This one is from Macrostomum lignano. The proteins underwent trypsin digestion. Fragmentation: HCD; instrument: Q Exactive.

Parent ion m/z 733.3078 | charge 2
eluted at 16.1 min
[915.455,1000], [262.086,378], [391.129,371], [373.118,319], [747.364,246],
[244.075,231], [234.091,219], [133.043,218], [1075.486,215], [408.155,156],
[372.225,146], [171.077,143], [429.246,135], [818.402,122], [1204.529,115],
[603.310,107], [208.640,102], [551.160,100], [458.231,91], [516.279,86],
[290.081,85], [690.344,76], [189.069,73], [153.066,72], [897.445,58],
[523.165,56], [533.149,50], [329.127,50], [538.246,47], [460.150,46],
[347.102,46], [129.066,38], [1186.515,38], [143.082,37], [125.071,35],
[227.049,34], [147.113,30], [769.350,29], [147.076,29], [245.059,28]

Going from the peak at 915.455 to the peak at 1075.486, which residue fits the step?
Gap: 160.031 | Match: cysteine (C) with carbamidomethylation | Residue mass: 160.031

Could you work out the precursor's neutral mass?
The calculation (m/z − 1.00728) × 2 returns 1464.601 Da.

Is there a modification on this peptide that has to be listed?
The answer is yes: carbamidomethylation on C1 and carbamidomethylation on C4.

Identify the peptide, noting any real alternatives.
C[+57.0215]TEC[+57.0215]PAGSSSGPGAK, secure

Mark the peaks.
147.113: y1, 372.225: y4, 429.246: y5, 516.279: y6, 603.310: y7, 690.344: y8, 747.364: y9, 818.402: y10, 915.455: y11, 458.231: y11^2+, 1075.486: y12, 538.246: y12^2+, 1204.529: y13, 262.086: b2, 391.129: b3, 551.160: b4, 897.445: y11-H2O, 1186.515: y13-H2O, 244.075: b2-H2O, 373.118: b3-H2O, 533.149: b4-H2O, 133.043: a1, 234.091: a2, 523.165: a4, 129.066: int AG, 290.081: int EC[+57.0215], 329.127: int C[+57.0215]PA

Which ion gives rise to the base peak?
The peak at m/z 915.455 is assigned to y11, which represents the last 11 residues (PAGSSSGPGAK), charge 1+.